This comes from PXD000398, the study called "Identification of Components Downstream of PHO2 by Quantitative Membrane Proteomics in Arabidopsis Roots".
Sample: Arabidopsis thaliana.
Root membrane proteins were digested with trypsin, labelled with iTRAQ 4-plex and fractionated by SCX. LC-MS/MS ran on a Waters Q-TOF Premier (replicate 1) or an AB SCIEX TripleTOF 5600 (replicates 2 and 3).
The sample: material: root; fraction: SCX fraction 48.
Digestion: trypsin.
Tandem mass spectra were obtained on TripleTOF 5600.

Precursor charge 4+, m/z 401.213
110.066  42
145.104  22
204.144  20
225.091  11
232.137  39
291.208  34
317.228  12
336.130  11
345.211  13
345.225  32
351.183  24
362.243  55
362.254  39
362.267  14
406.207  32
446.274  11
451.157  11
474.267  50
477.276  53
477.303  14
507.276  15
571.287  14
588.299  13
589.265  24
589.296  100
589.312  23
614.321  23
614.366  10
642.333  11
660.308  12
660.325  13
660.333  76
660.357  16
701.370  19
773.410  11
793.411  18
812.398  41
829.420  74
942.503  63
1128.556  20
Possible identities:
1) [iTRAQ4plex]-SLEDALQSHDAK[iTRAQ4plex] (0.99)
Molecular formula: C62[13C]6H112N18[15N]2O24; Share of listed intensity explained: 70%; Bond coverage: 10 of 11; Measured neutral mass: 1600.823 Da
Interpreted peaks:
291.208  y1
362.254  y2
477.276  y3
701.370  y5
351.183  y5++
829.420  y6
942.503  y7
507.276  y8++
1128.556  y9
232.137  b1
345.225  b2
474.267  b3
589.296  b4
660.333  b5
773.410  b6
812.398  y6-NH3
406.207  y6-H2O++
571.287  b4-H2O
642.333  b5-H2O
204.144  a1
317.228  a2
446.274  a3